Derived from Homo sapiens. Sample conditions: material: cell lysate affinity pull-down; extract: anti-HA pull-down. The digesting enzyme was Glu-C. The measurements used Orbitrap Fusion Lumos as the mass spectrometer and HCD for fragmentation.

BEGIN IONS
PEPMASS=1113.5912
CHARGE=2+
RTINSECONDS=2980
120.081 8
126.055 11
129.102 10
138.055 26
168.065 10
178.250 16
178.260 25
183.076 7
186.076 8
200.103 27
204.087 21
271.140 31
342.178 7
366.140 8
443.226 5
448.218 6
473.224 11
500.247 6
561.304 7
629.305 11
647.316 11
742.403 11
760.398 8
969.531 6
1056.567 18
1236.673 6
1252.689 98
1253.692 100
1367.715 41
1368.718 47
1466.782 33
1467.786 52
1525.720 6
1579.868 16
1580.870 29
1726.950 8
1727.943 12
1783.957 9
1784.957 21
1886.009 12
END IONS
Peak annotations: 473.224 (y4) | 742.403 (y6) | 969.531 (y8) | 1056.567 (y9) | 1252.689 (y11) | 1367.715 (y12) | 1466.782 (y13) | 1579.868 (y14) | 1726.950 (y15) | 1783.957 (y16) | 200.103 (b2) | 271.140 (b3) | 342.178 (b4) | 443.226 (b5) | 500.247 (b6) | 647.316 (b7) | 760.398 (b8) | 183.076 (b2-NH3) | 629.305 (b7-H2O) | 120.081 (F immonium) | 1253.692 (y11 M+1) | 1368.718 (y12 M+1) | 1467.786 (y13 M+1) | 1580.870 (y14 M+1) | 1727.943 (y15 M+1)
Peptide call: AQAATGFIVDPVSNLRLPVEE
Reliability: near certain, 99%
Explained intensity: 76%
Cleavages seen: 13 of 20
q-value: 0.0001
Protein's organism: Homo sapiens
Order not shown by the fragments: A1-Q2, P11-V12, N14-L15, R16-L17, P18-E21